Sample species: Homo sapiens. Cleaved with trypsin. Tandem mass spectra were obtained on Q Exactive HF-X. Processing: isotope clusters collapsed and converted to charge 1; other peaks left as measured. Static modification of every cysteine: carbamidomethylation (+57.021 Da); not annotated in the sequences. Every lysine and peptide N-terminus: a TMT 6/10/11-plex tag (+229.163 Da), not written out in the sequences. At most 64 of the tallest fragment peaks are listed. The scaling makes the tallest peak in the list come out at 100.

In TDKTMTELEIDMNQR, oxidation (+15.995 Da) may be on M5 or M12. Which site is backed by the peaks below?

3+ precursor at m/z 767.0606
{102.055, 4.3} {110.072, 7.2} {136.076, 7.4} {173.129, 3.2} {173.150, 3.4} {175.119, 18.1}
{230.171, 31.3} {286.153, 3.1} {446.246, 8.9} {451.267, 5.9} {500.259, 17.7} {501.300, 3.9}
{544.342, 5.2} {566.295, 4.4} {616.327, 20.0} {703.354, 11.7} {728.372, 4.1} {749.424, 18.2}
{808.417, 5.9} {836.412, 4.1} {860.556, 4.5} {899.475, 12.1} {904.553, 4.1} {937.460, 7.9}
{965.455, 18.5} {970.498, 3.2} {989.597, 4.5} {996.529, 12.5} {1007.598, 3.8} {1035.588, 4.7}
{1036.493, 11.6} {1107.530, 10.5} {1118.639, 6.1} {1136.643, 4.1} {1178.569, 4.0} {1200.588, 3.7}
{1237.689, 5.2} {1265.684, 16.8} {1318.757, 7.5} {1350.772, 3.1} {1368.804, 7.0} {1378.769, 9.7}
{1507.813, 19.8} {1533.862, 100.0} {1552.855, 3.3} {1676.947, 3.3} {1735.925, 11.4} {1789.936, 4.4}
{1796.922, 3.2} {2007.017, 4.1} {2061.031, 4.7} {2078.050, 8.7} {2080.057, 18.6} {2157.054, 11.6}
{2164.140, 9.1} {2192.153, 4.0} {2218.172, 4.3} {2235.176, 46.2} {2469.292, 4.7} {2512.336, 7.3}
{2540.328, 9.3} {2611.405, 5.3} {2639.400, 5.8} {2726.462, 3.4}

The modification lies on M12, hence TDKTMTELEIDM(ox)NQR. Agreement with b7 at 1265.684, b9 at 1507.813 and b11 at 1735.925 is found for M12 but not for M5.

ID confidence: near certain
Fragment annotation: 175.12 is y1 | 446.25 is b2 | 904.55 is b4 | 1035.59 is b5 | 1136.64 is b6 | 1265.68 is b7 | 1378.77 is b8 | 1507.81 is b9 | 1735.93 is b11 | 286.15 is y2-NH3 | 500.26 is y4-CH4SO | 728.37 is y6-CH4SO | 970.50 is y8-CH4SO | 1200.59 is y10-CH4SO | 1789.94 is y13-CH4SO | 1118.64 is b6-H2O | 1007.60 is a5 | 1237.69 is a7 | 1350.77 is a8 | 102.06 is immonium E | 230.17 is tag ion